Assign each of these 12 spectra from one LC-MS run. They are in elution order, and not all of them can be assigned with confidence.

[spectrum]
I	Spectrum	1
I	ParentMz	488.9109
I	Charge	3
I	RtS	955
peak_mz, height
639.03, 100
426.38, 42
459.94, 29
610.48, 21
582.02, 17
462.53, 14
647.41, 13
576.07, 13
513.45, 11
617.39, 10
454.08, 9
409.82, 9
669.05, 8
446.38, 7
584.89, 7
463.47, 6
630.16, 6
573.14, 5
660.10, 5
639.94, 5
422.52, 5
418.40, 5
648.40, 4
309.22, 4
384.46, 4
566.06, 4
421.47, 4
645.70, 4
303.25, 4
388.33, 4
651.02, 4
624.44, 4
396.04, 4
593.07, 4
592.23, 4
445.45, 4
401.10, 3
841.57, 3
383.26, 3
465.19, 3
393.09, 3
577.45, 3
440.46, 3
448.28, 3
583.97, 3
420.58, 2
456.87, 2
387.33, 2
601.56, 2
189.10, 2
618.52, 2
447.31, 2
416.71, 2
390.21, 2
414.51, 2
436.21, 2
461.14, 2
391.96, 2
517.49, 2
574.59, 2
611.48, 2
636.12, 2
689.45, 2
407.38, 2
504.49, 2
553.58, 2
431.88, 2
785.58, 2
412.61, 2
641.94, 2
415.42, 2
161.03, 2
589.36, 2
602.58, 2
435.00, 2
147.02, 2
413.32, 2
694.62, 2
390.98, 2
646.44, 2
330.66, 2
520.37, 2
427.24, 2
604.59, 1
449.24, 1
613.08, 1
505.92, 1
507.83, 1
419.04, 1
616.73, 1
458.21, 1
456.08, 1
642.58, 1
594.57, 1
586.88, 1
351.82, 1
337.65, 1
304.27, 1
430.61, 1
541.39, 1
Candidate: STGGHALH[Carbamidomethyl]AGSEGVK
Confidence in the match: 0.85
Could also be: something unlisted, 0.15
Monoisotopic mass: 1463.7117 Da; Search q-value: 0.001; Protein: Caskin-1 (Caskin1, Q6P9K8); Position in protein: 399-413; Protein's organism: Mus musculus
Fragment assignments:
189.10: b(2)
409.82: b(8)(2+)
426.38: y(13)(3+)
454.08: y(14)-18(3+)
459.94: y(14)(3+)
513.45: y(10)(2+)
576.07: y(6)
582.02: y(11)(2+) or b(12)(2+)
610.48: y(12)(2+) or b(13)(2+)
624.44: b(7)
639.03: y(13)(2+)
647.41: y(7)
648.40: y(7) M+1

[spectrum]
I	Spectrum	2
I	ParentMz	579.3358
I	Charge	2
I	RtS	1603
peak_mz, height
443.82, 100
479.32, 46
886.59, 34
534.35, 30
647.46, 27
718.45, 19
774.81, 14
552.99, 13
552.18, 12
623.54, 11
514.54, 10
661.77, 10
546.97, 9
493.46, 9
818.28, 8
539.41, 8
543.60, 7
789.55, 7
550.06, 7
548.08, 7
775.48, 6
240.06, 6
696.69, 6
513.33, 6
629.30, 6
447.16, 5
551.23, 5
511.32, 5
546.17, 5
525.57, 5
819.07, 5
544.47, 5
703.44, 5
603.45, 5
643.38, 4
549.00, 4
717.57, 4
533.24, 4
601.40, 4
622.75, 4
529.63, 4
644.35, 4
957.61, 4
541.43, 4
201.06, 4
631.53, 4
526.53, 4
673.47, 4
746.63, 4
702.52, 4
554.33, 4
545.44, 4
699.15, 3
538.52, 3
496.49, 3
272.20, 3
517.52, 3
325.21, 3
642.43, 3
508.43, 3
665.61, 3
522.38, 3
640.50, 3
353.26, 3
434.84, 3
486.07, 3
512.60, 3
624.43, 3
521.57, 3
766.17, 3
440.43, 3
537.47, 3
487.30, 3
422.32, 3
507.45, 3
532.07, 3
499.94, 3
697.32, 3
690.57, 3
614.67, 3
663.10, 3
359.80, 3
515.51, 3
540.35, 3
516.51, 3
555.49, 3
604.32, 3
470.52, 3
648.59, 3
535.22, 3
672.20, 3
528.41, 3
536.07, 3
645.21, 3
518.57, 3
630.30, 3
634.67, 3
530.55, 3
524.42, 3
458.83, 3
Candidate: SLAPAAISSK[Carbamidomethyl]R
Confidence in the match: 0.70
Could also be: something unlisted, 0.30
Fragment assignments:
272.20: b(3)
422.32: b(5)-18
443.82: y(8)(2+)
479.32: y(9)(2+)
493.46: b(6)-18
511.32: b(6)
534.35: y(4)
535.22: y(4) M+1
647.46: y(5)
648.59: y(5) M+1
718.45: y(6)
789.55: y(7)
886.59: y(8)
957.61: y(9)

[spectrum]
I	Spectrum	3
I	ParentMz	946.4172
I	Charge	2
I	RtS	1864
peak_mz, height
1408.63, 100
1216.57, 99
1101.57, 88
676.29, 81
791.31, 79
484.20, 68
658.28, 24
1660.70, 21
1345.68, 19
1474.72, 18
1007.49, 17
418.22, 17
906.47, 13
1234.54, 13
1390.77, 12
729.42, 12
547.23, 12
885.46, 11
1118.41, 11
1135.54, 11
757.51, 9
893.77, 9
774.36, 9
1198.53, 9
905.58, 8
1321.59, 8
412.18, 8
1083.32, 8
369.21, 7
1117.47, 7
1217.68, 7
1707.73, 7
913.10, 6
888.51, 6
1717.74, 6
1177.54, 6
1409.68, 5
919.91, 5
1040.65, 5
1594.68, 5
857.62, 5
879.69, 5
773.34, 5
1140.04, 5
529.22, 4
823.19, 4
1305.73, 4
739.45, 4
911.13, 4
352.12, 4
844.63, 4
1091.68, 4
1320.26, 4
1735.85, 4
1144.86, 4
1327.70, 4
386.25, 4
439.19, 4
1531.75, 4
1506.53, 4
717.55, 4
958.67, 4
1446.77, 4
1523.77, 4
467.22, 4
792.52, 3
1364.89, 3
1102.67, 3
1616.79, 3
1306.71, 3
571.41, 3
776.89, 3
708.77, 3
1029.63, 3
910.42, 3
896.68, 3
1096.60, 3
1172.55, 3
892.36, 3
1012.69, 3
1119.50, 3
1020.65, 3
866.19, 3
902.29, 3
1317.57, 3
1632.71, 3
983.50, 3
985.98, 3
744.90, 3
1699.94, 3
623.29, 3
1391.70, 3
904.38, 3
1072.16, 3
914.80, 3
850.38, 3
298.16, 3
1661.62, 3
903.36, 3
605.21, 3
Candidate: [Formyl]-RIADSSVQTDDEEGEGR
Confidence in the match: 0.90
Monoisotopic mass: 1890.8191 Da; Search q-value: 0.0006
Fragment assignments:
298.16: b(2)
352.12: b(3)-17
369.21: b(3)
418.22: y(4)
467.22: b(4)-17
484.20: b(4)
529.22: y(5)-18
547.23: y(5)
571.41: b(5)
658.28: b(6) or y(6)-18
676.29: y(6)
729.42: a(7)
739.45: b(7)-18
757.51: b(7)
773.34: y(7)-18
774.36: y(7)-17
791.31: y(7)
885.46: b(8)
906.47: y(8)
1007.49: y(9)
1101.57: b(10)
1102.67: b(10) M+1
1117.47: y(10)-18
1118.41: y(10)-17
1119.50: y(10)-17 M+1
1135.54: y(10)
1198.53: b(11)-18
1216.57: b(11)
1217.68: b(11) M+1
1234.54: y(11)
1317.57: a(12)
1321.59: y(12)
1345.68: b(12)
1408.63: y(13)
1409.68: y(13) M+1
1474.72: b(13)
1506.53: y(14)-17
1523.77: y(14)
1531.75: b(14)
1594.68: y(15)
1632.71: a(15)
1660.70: b(15)
1661.62: b(15) M+1
1707.73: y(16)
1717.74: b(16)

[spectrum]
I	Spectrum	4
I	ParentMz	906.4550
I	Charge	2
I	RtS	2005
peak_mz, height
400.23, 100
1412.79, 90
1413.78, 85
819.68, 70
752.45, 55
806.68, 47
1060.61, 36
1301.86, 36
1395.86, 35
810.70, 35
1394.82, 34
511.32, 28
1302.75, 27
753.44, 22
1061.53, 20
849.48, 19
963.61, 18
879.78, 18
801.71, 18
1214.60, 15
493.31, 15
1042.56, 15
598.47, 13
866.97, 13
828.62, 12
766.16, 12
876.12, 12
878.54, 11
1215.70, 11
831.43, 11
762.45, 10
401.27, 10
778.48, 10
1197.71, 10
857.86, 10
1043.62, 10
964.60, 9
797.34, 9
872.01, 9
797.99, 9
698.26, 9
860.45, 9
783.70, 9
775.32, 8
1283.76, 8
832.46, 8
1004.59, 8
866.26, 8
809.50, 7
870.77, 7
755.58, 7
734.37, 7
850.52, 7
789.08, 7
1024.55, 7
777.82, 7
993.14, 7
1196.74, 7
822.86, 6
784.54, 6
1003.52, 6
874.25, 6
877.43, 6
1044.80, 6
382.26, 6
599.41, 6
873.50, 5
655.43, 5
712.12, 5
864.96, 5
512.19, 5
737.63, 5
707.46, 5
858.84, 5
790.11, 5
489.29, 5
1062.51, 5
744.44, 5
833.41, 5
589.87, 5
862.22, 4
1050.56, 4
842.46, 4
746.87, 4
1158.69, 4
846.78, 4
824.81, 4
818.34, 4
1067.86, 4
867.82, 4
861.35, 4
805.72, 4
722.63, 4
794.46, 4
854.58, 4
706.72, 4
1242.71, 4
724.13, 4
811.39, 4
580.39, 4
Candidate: unidentified

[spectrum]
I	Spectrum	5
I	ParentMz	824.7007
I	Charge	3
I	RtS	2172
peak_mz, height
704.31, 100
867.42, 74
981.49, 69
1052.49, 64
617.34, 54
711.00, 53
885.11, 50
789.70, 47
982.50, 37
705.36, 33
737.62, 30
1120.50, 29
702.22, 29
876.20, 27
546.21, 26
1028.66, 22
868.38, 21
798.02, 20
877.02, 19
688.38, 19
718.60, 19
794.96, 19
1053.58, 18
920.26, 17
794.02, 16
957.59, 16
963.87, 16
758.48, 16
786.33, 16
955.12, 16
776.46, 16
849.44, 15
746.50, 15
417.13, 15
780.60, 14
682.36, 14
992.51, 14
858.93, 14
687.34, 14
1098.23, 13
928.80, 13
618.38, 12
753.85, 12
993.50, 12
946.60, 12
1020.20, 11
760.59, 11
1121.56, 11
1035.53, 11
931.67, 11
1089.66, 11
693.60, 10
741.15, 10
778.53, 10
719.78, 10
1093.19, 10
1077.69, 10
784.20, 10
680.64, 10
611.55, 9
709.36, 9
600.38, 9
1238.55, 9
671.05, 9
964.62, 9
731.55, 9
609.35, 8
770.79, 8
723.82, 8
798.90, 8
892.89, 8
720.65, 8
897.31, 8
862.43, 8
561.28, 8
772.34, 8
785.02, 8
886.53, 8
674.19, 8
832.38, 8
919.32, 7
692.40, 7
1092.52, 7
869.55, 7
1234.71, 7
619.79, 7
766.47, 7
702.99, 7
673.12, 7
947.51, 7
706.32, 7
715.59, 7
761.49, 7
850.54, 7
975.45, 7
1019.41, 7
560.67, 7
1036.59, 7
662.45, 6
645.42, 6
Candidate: NYNK[Carbamidomethyl]QASEQNWANYSAEQNR
Confidence in the match: 0.50
Could also be: NYNKQASE[Carbamidomethyl]QNWANYSAEQNR, 0.10; [Carbamidomethyl]-NYNKQASEQNWANYSAEQNR, 0.10; something unlisted, 0.30
Fragment assignments for the leading candidate:
417.13: y(3)
546.21: y(4)
617.34: y(5)
618.38: y(5) M+1
619.79: y(10)(2+)
687.34: b(5)-18 or y(6)-17
704.31: y(6)
711.00: b(11)(2+)
746.50: b(12)(2+)
776.46: b(6)
867.42: y(7)
868.38: y(7) M+1
885.11: b(14)(2+)
955.12: b(16)-18(2+)
963.87: b(16)(2+)
975.45: b(8)-17
981.49: y(8)
982.50: y(8) M+1
992.51: b(8)
1019.41: b(17)-18(2+)
1028.66: b(17)(2+)
1052.49: y(9)
1053.58: y(9) M+1
1098.23: y(18)(2+)
1120.50: b(9)
1121.56: b(9) M+1
1234.71: b(10)
1238.55: y(10)

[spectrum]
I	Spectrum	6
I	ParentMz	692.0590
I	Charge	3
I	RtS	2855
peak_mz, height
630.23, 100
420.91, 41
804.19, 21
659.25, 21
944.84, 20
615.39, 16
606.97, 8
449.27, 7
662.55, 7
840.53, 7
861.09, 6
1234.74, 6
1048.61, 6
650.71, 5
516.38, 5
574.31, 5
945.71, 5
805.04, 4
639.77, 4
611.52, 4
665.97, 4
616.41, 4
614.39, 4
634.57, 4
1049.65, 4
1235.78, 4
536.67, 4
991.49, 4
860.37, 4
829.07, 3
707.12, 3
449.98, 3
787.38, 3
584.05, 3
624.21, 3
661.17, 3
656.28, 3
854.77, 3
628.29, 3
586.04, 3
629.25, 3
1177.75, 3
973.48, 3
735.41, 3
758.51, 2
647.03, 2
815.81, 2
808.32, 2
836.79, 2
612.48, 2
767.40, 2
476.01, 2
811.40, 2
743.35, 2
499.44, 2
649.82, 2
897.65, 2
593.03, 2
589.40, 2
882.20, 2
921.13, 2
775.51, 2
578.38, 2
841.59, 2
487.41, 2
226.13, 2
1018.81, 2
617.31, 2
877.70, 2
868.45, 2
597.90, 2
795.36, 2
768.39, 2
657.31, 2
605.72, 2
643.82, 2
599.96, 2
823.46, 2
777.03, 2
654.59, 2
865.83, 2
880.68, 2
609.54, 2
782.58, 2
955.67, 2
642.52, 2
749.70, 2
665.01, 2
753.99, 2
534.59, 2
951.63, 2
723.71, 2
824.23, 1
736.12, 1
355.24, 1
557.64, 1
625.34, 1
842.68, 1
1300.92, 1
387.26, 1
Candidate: VSPAIH[Carbamidomethyl]ITAATDPKVEIVR
Confidence in the match: 0.70
Could also be: something unlisted, 0.30
Fragment assignments:
420.91: y(7)(2+)
516.38: y(4)
615.39: y(5)
616.41: y(5) M+1
630.23: y(17)(3+)
659.25: y(18)(3+)
662.55: b(6)
707.12: y(13)(2+)
804.19: y(14)(2+)
840.53: y(7)
841.59: y(7) M+1
944.84: y(17)(2+)
1234.74: b(12)
1235.78: b(12) M+1

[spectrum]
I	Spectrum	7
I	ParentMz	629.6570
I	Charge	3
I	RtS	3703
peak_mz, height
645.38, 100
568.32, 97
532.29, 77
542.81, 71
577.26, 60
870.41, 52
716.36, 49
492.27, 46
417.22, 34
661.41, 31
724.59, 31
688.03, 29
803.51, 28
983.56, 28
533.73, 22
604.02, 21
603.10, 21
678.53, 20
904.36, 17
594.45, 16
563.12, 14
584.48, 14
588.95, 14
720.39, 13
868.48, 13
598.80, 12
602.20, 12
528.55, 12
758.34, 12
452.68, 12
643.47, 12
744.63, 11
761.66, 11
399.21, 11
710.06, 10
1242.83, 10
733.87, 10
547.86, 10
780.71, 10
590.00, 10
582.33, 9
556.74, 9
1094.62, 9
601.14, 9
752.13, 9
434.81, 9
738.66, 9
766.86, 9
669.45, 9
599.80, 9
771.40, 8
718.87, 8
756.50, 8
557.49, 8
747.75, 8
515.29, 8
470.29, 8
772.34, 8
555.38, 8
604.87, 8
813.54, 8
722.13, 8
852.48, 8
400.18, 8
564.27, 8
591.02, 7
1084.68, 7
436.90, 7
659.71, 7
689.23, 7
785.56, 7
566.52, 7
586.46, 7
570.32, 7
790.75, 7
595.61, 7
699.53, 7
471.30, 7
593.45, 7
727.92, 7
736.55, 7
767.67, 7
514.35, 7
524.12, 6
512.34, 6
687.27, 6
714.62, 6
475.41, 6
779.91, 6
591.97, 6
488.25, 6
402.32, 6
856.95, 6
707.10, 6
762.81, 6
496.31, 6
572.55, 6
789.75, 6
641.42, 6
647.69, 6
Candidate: [Formyl]-GGSLKGDIGGLTSALDNQR
Confidence in the match: 0.65
Could also be: GGS[Formyl]LKGDIGGLTSALDNQR, 0.15; something unlisted, 0.20
Protein: Voltage-dependent R-type calcium channel subunit alpha-1E (Cacna1e, Q61290); Position in protein: 854-872; Protein's organism: Mus musculus
Fragment assignments for the leading candidate:
399.21: y(3)-18
417.22: y(3)
492.27: b(11)(2+)
514.35: y(4)-18
532.29: y(4)
542.81: b(12)(2+)
557.49: y(11)-18(2+)
577.26: b(13)-18(2+)
586.46: b(13)(2+)
643.47: b(7)
645.38: y(5)
669.45: b(15)-18(2+)
678.53: b(15)(2+)
716.36: y(6)
756.50: b(8)
803.51: y(7)
813.54: b(9)
852.48: b(10)-18
856.95: b(18)(2+)
870.41: b(10)
904.36: y(8)
983.56: b(11)
1084.68: b(12)

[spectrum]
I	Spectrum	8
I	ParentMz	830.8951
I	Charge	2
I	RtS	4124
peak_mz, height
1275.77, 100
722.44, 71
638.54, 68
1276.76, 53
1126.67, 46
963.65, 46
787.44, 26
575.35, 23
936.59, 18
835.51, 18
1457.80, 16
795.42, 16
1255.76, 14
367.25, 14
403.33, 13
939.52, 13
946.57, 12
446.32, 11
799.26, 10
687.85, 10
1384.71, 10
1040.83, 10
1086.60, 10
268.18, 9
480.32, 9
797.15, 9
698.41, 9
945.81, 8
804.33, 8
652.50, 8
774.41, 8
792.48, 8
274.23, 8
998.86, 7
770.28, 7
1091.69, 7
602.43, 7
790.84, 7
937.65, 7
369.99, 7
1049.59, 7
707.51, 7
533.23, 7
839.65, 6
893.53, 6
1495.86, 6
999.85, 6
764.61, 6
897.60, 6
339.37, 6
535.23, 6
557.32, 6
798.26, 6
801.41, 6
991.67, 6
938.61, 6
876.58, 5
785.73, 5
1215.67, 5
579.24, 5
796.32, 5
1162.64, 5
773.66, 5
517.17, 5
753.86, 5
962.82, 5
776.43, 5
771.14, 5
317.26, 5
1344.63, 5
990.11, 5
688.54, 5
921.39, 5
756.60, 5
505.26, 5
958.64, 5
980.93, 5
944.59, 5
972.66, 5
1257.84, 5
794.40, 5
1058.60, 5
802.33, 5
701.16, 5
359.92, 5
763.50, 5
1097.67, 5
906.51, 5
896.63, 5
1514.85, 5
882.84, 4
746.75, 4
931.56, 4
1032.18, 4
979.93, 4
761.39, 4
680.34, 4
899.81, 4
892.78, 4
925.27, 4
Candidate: [Formyl]-FTEEYQLFEELGK
Confidence in the match: 0.80
Could also be: FT[Formyl]EEYQLFEELGK, 0.05
Fragment assignments for the leading candidate:
317.26: y(3)
446.32: y(4)
535.23: b(4)
575.35: y(5)
680.34: b(5)-18
698.41: b(5)
722.44: y(6)
835.51: y(7)
921.39: b(7)-18
939.52: b(7)
946.57: y(8)-17
963.65: y(8)
1058.60: a(8)
1086.60: b(8)
1126.67: y(9)
1215.67: b(9)
1255.76: y(10)
1344.63: b(10)
1384.71: y(11)
1457.80: b(11)
1514.85: b(12)

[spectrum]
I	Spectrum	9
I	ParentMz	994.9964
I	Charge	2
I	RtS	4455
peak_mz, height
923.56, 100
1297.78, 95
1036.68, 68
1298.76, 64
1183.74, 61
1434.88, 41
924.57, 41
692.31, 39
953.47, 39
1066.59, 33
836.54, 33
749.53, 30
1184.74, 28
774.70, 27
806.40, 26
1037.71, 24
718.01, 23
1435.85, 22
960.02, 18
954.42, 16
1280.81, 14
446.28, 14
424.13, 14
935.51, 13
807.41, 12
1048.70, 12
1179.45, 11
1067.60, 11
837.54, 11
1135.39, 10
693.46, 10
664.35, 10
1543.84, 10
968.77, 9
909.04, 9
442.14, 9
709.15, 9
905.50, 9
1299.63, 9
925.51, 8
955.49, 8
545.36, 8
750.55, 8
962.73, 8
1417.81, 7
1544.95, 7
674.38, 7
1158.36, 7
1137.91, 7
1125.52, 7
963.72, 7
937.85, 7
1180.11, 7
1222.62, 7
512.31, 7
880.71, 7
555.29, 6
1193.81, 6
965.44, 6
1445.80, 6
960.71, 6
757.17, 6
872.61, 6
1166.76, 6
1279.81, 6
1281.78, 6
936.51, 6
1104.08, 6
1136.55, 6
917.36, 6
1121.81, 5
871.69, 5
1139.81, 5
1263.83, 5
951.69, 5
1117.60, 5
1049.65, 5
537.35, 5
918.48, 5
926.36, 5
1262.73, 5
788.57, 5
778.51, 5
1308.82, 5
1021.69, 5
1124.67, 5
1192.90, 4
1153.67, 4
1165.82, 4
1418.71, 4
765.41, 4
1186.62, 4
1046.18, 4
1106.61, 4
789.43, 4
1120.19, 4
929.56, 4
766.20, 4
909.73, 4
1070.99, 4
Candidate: [Formyl]-SGGPDLHNFISSGFVTLGR
Confidence in the match: 0.60
Could also be: S[Formyl]GGPDLHNFISSGFVTLGR, 0.20; something unlisted, 0.20
Fragment assignments for the leading candidate:
424.13: b(5)-18
442.14: b(5)
446.28: y(4)
537.35: b(6)-18
545.36: y(5)
555.29: b(6)
664.35: a(7)
692.31: b(7)
693.46: b(7) M+1
709.15: y(13)-18(2+)
718.01: y(13)(2+)
749.53: y(7)
750.55: y(7) M+1
774.70: y(14)(2+)
778.51: a(8)
806.40: b(8)
807.41: b(8) M+1
836.54: y(8)
837.54: y(8) M+1
905.50: y(9)-18
909.04: y(17)(2+)
923.56: y(9)
924.57: y(9) M+1
935.51: b(9)-18
953.47: b(9)
954.42: b(9) M+1
1036.68: y(10)
1037.71: y(10) M+1
1066.59: b(10)
1067.60: b(10) M+1
1153.67: b(11)
1166.76: y(11)-17
1183.74: y(11)
1184.74: y(11) M+1
1222.62: b(12)-18
1297.78: y(12)
1298.76: y(12) M+1
1417.81: y(13)-17
1418.71: y(13)-17 M+1
1434.88: y(13)
1435.85: y(13) M+1
1543.84: b(15)
1544.95: b(15) M+1

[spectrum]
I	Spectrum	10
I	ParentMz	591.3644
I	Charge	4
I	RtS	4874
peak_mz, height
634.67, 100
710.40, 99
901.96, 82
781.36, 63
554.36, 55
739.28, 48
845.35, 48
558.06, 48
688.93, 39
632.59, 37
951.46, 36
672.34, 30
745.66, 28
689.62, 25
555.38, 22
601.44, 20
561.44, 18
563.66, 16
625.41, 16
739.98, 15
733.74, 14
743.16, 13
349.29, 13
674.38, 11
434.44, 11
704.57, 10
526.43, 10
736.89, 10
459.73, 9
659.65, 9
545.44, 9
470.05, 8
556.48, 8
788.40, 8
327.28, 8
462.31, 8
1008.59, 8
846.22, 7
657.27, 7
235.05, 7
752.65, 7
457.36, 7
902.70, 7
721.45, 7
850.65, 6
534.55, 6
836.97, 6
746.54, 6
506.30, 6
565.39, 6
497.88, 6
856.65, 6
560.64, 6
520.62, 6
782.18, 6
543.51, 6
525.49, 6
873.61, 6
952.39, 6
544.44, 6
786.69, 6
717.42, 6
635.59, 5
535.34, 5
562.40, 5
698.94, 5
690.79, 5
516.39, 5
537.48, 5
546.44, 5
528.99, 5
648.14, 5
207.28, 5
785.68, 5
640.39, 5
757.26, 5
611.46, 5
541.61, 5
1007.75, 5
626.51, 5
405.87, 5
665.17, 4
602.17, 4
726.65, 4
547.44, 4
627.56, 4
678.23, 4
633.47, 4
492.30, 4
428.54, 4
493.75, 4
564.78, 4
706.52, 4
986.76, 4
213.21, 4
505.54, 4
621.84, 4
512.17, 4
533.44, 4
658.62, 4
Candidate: FSNLVLQALLVLLKK[Carbamidomethyl]APPQGR
Confidence in the match: 0.50
Could also be: FSNLVLQALLVLLK[Carbamidomethyl]KAPPQGR, 0.20; something unlisted, 0.30
Fragment assignments for the leading candidate:
235.05: b(2)
349.29: b(3)
457.36: y(4)
459.73: y(12)(3+)
462.31: b(4)
470.05: y(8)(2+)
526.43: y(9)(2+)
554.36: y(5)
555.38: y(5) M+1
561.44: b(5)
562.40: b(5) M+1
625.41: y(6)
626.51: y(6) M+1
632.59: y(11)(2+)
634.67: y(17)(3+)
672.34: y(18)(3+)
674.38: b(6)
688.93: y(12)(2+)
710.40: y(19)(3+)
739.28: y(20)(3+)
745.66: y(13)(2+)
781.36: y(14)(2+)
845.35: y(15)(2+)
873.61: b(8)
901.96: y(16)(2+)
951.46: y(17)(2+)
986.76: b(9)

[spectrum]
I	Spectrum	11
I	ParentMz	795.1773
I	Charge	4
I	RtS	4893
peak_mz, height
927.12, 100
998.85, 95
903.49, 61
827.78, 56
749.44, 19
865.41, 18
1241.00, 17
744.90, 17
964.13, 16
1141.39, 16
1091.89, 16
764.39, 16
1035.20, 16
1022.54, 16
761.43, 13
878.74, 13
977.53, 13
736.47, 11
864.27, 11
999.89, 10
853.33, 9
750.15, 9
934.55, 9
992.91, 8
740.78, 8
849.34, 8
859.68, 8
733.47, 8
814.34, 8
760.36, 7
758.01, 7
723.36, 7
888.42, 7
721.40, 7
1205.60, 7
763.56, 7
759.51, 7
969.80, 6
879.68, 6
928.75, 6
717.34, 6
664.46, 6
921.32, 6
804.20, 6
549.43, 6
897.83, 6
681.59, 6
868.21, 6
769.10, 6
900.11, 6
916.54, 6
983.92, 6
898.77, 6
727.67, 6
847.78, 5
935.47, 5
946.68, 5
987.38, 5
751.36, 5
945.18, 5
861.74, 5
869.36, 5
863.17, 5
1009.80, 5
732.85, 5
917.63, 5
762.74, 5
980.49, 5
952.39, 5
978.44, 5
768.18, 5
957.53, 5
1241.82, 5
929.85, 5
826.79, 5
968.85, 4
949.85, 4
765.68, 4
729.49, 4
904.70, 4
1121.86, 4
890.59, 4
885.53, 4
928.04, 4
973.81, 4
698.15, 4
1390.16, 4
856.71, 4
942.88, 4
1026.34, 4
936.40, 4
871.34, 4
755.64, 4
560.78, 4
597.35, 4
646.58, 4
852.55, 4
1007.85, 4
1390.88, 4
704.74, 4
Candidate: LASQANIAQVLAELKEYATEVD[Carbamidomethyl]VDFVRK
Confidence in the match: 0.25
Could also be: LASQANIAQVLAELKEYATE[Carbamidomethyl]VDVDFVRK, 0.20; LASQANIAQVLAELKE[Carbamidomethyl]YATEVDVDFVRK, 0.10; LASQANIAQVLAELKEYATEVDVD[Carbamidomethyl]FVRK, 0.05; something unlisted, 0.40
Fragment assignments for the leading candidate:
549.43: y(4)
664.46: y(5)
750.15: y(12)(2+)
761.43: y(19)(3+)
763.56: y(6)
827.78: y(21)(3+)
865.41: y(22)(3+)
878.74: y(14)(2+)
903.49: y(23)(3+)
927.12: y(24)(3+)
998.85: y(26)(3+)
1022.54: y(27)(3+)
1035.20: y(17)(2+)
1091.89: y(18)(2+)
1141.39: y(19)(2+)
1241.00: y(21)(2+)

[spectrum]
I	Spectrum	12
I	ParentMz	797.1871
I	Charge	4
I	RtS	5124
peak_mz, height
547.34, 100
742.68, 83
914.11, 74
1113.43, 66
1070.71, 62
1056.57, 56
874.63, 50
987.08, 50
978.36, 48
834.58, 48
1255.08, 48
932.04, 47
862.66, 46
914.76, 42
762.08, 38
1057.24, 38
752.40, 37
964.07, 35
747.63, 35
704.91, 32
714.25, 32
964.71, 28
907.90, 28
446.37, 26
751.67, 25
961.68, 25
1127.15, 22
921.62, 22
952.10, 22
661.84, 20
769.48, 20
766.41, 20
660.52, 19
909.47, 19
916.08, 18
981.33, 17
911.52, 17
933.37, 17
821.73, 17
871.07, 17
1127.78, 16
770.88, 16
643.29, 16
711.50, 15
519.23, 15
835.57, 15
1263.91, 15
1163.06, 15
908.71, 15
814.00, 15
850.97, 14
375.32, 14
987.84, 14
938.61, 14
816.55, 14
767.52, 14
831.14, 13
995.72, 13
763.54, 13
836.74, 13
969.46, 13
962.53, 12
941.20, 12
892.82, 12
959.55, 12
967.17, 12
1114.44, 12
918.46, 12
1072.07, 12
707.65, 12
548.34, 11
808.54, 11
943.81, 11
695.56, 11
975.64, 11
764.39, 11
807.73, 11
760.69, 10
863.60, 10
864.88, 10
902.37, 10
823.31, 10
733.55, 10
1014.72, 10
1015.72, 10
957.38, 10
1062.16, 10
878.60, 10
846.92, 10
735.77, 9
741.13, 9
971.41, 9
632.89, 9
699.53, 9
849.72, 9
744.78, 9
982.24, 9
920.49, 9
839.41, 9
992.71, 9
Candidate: [Formyl]-NLDIERPTYTNLNRLIGQIVSSITASLR
Confidence in the match: 0.60
Could also be: NLDIERPTYTNLNRLIGQIVS[Formyl]SITASLR, 0.20; something unlisted, 0.20
Fragment assignments for the leading candidate:
375.32: y(3)
446.37: y(4)
547.34: y(5)
548.34: y(5) M+1
660.52: y(6)
714.25: b(18)(3+)
747.63: y(7)
769.48: b(6)
807.73: y(15)(2+)
834.58: y(8)
835.57: y(8) M+1
864.88: y(16)(2+) or b(14)(2+)
978.36: y(18)(2+) or b(16)(2+)
1070.71: b(18)(2+)
1127.15: b(19)(2+)
1263.91: b(22)(2+)

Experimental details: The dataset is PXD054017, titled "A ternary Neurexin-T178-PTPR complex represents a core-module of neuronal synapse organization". Species in the dataset: Mus musculus and Rattus norvegicus. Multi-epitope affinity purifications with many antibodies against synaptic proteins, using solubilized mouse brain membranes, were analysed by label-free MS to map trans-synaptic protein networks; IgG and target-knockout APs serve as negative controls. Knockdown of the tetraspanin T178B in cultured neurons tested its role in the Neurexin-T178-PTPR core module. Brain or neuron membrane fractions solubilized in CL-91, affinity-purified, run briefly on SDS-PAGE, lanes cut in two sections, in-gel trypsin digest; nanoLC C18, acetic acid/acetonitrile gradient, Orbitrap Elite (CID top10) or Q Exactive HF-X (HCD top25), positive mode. Conditions of this sample: material: brain membrane fraction; treatment: affinity purification with anti-RTN4R; method: Orbitrap Elite, CID top10. Enzyme: trypsin. Expect fragment mass errors of up to 0.5 m/z.